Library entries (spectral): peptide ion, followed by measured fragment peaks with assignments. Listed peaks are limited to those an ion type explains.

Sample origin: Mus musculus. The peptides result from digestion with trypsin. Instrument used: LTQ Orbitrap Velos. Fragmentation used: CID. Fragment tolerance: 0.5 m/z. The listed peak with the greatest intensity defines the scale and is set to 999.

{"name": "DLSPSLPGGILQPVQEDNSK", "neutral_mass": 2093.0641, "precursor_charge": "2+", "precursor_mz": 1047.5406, "masses": [395.32, 463.27, 585.37, 592.40, 595.36, 613.42, 720.39, 741.63, 798.34, 819.30, 890.30, 899.51, 916.49, 917.55, 933.74, 937.49, 1157.59, 1158.62, 1160.59, 1178.67, 1179.72, 1270.67, 1327.73, 1374.82, 1384.77, 1464.86, 1481.77, 1482.82, 1632.00], "heights": [28, 23, 20, 32, 139, 93, 79, 212, 88, 25, 999, 58, 820, 343, 348, 41, 204, 108, 103, 240, 100, 29, 61, 52, 26, 42, 946, 569, 34], "ann": ["b4-H2O", "y4", "a6", "y5", "b6-H2O", "b6", "y6", "y14^2+", "y15^2+", "y7", "y17^2+", "y8-NH3", "y8", "y8 iso1", "y18^2+", "b10", "y10", "y10 iso1", "b12-H2O", "b12", "b12 iso1", "y11", "y12", "b14", "y13", "y14-NH3", "y14", "y14 iso1", "b16"]}
P(correct): 99%